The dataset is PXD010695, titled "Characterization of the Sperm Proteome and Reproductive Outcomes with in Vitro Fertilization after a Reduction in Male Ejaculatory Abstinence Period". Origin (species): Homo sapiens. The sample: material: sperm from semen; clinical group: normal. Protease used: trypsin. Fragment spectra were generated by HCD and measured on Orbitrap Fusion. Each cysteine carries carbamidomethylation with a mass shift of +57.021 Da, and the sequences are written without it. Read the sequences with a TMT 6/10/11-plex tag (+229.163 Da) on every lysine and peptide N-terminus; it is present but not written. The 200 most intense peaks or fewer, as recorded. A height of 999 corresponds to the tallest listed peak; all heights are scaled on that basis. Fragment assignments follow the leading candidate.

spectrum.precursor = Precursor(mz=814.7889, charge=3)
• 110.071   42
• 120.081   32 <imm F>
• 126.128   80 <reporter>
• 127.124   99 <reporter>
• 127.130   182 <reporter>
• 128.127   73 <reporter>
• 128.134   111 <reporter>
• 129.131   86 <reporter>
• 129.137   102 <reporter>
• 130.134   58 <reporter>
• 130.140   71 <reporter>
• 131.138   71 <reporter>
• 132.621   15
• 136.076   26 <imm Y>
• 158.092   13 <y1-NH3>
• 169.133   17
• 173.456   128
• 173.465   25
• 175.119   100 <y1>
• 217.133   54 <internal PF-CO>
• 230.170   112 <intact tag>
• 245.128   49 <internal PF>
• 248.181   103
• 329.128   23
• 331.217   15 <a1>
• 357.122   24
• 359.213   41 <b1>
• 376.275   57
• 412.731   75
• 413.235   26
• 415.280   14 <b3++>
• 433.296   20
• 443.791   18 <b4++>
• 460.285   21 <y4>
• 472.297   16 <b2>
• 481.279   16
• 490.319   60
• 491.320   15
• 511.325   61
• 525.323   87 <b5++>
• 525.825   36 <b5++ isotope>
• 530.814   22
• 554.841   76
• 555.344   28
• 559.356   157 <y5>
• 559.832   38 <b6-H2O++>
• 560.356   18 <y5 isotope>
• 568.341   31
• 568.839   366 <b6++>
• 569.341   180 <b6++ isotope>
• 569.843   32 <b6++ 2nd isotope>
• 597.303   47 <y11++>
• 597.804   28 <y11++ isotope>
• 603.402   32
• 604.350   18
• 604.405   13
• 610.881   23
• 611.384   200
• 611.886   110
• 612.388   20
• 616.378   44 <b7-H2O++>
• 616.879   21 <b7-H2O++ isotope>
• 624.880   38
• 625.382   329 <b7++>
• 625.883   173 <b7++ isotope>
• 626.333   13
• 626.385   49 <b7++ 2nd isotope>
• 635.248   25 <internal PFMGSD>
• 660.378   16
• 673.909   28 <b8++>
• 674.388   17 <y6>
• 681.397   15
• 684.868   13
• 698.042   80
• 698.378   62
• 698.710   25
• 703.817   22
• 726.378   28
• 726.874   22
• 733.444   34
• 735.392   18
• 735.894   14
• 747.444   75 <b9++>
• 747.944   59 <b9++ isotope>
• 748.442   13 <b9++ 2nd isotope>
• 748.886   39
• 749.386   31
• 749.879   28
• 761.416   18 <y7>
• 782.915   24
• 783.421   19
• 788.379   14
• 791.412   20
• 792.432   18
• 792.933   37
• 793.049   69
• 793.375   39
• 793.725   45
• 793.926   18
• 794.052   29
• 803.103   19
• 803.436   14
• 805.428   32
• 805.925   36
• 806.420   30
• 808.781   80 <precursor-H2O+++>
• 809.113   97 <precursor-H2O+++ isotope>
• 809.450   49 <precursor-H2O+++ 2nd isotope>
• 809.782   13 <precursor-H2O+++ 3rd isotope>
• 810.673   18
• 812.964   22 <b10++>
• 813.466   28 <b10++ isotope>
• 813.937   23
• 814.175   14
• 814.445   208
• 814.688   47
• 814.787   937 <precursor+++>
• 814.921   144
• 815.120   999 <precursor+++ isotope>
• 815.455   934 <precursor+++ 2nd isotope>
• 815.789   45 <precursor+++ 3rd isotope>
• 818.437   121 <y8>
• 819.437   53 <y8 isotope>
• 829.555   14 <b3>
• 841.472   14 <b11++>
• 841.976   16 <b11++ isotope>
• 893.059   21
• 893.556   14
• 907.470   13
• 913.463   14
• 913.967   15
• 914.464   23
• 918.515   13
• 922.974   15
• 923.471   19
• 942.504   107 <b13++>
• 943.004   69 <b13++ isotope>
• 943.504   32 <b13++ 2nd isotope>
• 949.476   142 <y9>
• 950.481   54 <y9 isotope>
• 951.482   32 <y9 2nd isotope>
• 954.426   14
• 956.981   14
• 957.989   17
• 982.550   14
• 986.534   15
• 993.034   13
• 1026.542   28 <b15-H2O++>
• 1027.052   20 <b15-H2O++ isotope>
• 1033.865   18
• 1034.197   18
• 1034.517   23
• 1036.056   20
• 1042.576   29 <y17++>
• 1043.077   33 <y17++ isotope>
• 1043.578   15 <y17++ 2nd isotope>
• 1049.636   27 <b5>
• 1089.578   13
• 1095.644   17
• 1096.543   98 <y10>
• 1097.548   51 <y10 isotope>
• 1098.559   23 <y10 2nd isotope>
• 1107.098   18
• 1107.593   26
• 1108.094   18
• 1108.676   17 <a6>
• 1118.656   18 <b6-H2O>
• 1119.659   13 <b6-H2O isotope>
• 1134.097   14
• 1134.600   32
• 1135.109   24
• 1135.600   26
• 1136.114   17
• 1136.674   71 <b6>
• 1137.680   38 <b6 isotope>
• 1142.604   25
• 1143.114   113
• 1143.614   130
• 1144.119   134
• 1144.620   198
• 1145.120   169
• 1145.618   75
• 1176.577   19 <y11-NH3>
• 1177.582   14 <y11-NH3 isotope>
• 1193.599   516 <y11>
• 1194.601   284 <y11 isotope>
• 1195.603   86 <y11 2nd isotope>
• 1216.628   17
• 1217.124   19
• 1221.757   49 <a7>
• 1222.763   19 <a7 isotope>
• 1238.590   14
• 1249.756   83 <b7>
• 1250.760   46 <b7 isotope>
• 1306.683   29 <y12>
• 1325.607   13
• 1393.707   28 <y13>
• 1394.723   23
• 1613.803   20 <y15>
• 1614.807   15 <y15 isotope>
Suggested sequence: ELKGYSIPFMGSDVSVVR
Conf.: very high, 99%
Modifications: only the fixed ones; Molecular formula: C105[13C]8H182N24[15N]2O31S; Calculated monoisotopic mass: 2441.3394 Da; Precursor error: +2.2 ppm; Intensity explained: 68%; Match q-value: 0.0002; Protein match: Saccharopine dehydrogenase-like oxidoreductase (SCCPDH, Q8NBX0); Organism: Homo sapiens; Neutral mass: 2441.345 Da; Order not fixed by the main ion series: S15-V17